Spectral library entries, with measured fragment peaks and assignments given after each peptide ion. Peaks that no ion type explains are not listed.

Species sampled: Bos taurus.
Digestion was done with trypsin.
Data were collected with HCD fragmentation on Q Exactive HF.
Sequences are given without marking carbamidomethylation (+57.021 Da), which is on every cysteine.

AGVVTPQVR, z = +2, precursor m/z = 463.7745
112.087; 8 [immonium R-NH3]
158.093; 16 [y1-NH3+]
175.119; 55 [y1+]
228.134; 42 [b3+]
250.154; 16 [y4++]
482.271; 18 [y4-NH3+]
499.298; 89 [y4+]
600.345; 100 [y5+]
699.418; 97 [y6+]
Chance of being right: 98%